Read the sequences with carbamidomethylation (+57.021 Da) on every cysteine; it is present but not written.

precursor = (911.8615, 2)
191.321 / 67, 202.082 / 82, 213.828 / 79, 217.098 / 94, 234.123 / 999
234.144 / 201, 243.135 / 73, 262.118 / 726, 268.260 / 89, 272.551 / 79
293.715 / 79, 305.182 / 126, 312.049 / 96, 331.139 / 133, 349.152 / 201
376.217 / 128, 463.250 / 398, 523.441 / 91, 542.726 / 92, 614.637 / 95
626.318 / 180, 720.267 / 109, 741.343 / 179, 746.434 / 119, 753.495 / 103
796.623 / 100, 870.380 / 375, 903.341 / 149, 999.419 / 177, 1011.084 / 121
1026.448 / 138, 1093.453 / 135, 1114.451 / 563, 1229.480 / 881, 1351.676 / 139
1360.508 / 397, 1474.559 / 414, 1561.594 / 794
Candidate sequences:
  NFSNMDDEEN[+0.9840]YSAASK (99%)
Modifications: deamidation on N10; Error: +4.7 ppm; Share of listed intensity explained: 79%; Bond coverage: 13 of 15; Taxon: Homo sapiens; Precursor neutral mass: 1821.708 Da; Residues whose order the peaks leave open: N1-F2, S15-K16
Peak assignments: 234.144 = y2+, 305.182 = y3+, 376.217 = y4+, 463.250 = y5+, 626.318 = y6+, 741.343 = y7+, 870.380 = y8+, 999.419 = y9+, 1114.451 = y10+, 1229.480 = y11+, 1360.508 = y12+, 1474.559 = y13+, 1561.594 = y14+, 262.118 = b2+, 349.152 = b3+, 331.139 = b3-H2O+, 234.123 = a2+, 903.341 = precursor-NH3++, 202.082 = internal-SN

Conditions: Organism: Homo sapiens. Sample conditions: run type: fraction series; material: cell lysate tryptic digest; method: 2D SCX-RP UHPLC-MS/MS, long gradients; fraction: SCX 10 mM salt step. Digestion enzyme: trypsin. Peptide fragmentation: HCD.